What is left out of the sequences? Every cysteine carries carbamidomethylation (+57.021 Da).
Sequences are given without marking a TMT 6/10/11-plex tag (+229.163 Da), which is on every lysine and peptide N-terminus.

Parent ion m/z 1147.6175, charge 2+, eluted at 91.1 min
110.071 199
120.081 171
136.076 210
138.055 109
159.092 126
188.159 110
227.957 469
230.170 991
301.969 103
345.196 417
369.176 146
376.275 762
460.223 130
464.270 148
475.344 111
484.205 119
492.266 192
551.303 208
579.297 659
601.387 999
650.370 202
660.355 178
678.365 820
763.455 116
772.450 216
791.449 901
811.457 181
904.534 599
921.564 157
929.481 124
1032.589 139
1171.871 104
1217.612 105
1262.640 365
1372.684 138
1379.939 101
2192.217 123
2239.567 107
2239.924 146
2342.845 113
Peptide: DFSVLLQPDMFGNPQK (high)
Monoisotopic mass: 2293.2182 Da
Precursor error: +1.0 ppm
Explained intensity: 73%
Backbone bonds with an ion: 10 of 15
Source protein: Uncharacterized protein, isoform L (Dmel\CG11905, M9NFI4)
Species: Drosophila melanogaster
Fragment annotation: 376.275 y1+, 601.387 y3+, 772.450 y5+, 1262.640 y9+, 345.196 b1+, 492.266 b2+, 579.297 b3+, 678.365 b4+, 791.449 b5+, 904.534 b6+, 1032.589 b7+, 1372.684 y10-H2O+, 660.355 b4-H2O+, 464.270 a2+, 551.303 a3+, 650.370 a4+, 763.455 a5+, 120.081 immonium F, 230.170 cleaved tag

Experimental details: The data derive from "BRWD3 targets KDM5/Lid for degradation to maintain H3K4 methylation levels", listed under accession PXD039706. The origin of the sample is Drosophila melanogaster. Recorded for this sample: material: embryos; time: 18-24 h after egg laying; extract: anti-HA immunoprecipitation; mixed conditions: BRWD3-HA IP and Oregon-R control IP, 3 replicates each. Proteolysis was carried out with trypsin. MS2 spectra: HCD, acquired on Orbitrap Fusion.